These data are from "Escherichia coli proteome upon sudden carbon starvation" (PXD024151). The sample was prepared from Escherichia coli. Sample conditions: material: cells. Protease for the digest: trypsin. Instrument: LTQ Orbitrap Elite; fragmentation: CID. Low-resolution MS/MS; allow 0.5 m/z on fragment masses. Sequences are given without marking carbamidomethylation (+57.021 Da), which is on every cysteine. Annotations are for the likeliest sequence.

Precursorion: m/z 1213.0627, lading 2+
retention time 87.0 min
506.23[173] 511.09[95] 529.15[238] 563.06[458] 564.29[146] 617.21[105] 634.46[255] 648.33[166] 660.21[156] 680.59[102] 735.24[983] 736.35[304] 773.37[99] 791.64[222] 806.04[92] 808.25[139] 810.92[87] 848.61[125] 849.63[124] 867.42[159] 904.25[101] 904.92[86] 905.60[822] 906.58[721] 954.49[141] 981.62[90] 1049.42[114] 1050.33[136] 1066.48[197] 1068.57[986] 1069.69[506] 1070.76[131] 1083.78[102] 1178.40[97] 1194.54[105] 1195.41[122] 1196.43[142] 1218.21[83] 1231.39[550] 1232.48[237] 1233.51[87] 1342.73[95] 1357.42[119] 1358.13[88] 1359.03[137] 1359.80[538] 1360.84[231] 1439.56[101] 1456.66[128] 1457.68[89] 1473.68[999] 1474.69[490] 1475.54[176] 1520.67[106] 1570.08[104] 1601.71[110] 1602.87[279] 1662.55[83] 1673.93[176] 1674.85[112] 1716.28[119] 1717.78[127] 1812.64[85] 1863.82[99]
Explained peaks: y4 = 506.23; b6-H2O = 529.15; y5 = 563.06; y6-NH3 = 617.21; y6 = 634.46; y12++ = 680.59; y7 = 735.24; y7 13C = 736.35; y8 = 848.61; y9 = 905.60; b10-NH3 = 1049.42; b10 = 1066.48; y10 = 1068.57; y10 13C = 1069.69; b11 = 1194.54; y11 = 1231.39; y11 13C = 1232.48; y12-NH3 = 1342.73; b12 = 1357.42; y12 = 1359.80; y12 13C = 1360.84; y13-NH3 = 1456.66; y13-NH3 13C = 1457.68; y13 = 1473.68; y13 13C = 1474.69; b13 = 1520.67; y14 = 1601.71
Best match: (fo)-TASSGDYNKNQYYGITAGPAYR, probability 85%
Formula: C106H153N29O37; Monoisotopic mass: 2424.0982 Da; Mass error: +5.2 ppm; Matched intensity: 64%; Backbone bonds with an ion: 11 of 21; Protein: Outer membrane protein X (ompX, P0A919); Position in protein: 74-95; Species: Escherichia coli; Neutral mass: 2424.111 Da